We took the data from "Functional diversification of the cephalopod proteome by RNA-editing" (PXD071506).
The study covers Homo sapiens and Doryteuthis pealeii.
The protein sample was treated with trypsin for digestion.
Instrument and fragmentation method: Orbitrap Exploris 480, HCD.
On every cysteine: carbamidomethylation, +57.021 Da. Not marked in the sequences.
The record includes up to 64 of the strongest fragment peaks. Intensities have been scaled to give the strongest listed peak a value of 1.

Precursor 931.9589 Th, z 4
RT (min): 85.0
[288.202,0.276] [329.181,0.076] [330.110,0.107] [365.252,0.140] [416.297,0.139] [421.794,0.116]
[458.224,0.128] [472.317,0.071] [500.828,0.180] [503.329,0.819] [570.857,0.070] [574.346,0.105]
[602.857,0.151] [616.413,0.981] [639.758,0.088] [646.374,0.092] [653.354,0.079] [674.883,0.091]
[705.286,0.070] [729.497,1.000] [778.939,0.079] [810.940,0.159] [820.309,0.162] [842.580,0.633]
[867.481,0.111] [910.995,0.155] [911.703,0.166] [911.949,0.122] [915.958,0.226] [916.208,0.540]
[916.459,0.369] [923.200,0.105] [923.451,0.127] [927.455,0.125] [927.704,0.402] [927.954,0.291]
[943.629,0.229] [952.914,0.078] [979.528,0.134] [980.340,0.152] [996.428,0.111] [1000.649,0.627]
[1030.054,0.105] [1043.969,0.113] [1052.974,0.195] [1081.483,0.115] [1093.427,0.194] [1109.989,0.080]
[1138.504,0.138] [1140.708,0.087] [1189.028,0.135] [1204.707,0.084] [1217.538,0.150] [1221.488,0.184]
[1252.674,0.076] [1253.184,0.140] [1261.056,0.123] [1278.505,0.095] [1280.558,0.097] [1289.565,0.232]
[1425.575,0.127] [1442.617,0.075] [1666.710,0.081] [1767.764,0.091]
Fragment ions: 288.202 y2 | 416.297 y3 | 503.329 y4 | 616.413 y5 | 729.497 y6 | 365.252 y6^2 | 842.580 y7 | 421.794 y7^2 | 943.629 y8 | 472.317 y8^2 | 1000.649 y9 | 500.828 y9^2 | 574.346 y10^2 | 1204.707 y11 | 602.857 y11^2 | 646.374 y12^2 | 674.883 y13^2 | 810.940 y17^2 | 867.481 y18^2 | 910.995 y19^2 | 979.528 y20^2 | 653.354 y20^3 | 1030.054 y21^2 | 1252.674 y25^2 | 329.181 b3 | 458.224 b4 | 705.286 b6 | 820.309 b7 | 980.340 b8 | 1093.427 b9 | 1221.488 b10 | 1278.505 b11 | 639.758 b11^2 | 1425.575 b12 | 1666.710 b14 | 1767.764 b15 | 952.914 b16^2 | 996.428 b17^2 | 1052.974 b18^2 | 1081.483 b19^2 | 1109.989 b20^2 | 1138.504 b21^2 | 1189.028 b22^2 | 1217.538 b23^2 | 1261.056 b24^2 | 1289.565 b25^2 | 1140.708 y11-64 | 570.857 y11-64^2 | 778.939 y17-64^2 | 1043.969 b18-18^2 | 1280.558 b25-18^2 | 915.958 precursor-64^4 | 927.455 precursor-18^4 | 927.704 precursor-17^4 | 916.208 precursor-64^4+i | 916.459 precursor-64^4+2i | 927.954 precursor-17^4+i | 1253.184 y25^2+i
Top hit: KEAESCDCLQGFQLTHSLGGGTGSGM[+15.9949]GTLLISKIR
Chance of being right: 0.80
Competing matches: KEAESCDCLQGFQLTHSLGGGTGSGM[+15.9949]GTLLLSKIR (0.20)
The I/L forms fit the peaks equally well.
Measured neutral mass: 3723.806 Da